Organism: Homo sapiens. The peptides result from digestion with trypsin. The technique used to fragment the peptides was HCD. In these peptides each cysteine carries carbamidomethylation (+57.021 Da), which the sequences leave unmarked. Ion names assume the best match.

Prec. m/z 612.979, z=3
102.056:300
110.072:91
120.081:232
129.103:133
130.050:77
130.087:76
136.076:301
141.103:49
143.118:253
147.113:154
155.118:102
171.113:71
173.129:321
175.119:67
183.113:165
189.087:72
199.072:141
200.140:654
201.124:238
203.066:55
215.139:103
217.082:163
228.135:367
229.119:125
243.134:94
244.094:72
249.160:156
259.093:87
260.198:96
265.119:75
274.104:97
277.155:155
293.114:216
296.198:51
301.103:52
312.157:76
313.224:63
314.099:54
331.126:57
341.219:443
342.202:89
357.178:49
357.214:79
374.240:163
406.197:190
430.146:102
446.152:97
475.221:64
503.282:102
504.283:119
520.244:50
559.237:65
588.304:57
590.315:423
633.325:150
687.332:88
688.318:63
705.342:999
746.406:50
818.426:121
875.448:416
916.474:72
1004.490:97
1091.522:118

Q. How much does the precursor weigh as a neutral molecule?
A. That works out to 1835.915 Da: (m/z − 1.00728) × 3.

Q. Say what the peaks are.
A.
147.113	y(1)
260.198	y(2)
374.240	y(3)
503.282	y(4)
590.315	y(5)
705.342	y(6)
818.426	y(7)
875.448	y(8)
1004.490	y(9)
1091.522	y(10)
228.135	b(2)
341.219	b(3)
504.283	b(4)
633.325	b(5)
746.406	b(6)
129.103	y(1)-H2O
130.087	y(1)-NH3
357.214	y(3)-NH3
687.332	y(6)-H2O
688.318	y(6)-NH3
200.140	a(2)
313.224	a(3)
143.118	int GI-CO
171.113	int GI
173.129	int LS-CO
183.113	int LS-H2O
189.087	int SE-CO
199.072	int SE-H2O
201.124	int LS
203.066	int DS
215.139	int EL-CO
217.082	int SE
229.119	int ID
243.134	int EL
244.094	int EN
249.160	int LY-CO
265.119	int YE-CO
274.104	int SEG
277.155	int LY
293.114	int YE
331.126	int SEN
357.178	int ENL
406.197	int LYE
446.152	int DSEN
102.056	immonium E
136.076	immonium Y

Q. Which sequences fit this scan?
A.
1. NLLYELSEGIDSENLK, confident, 99%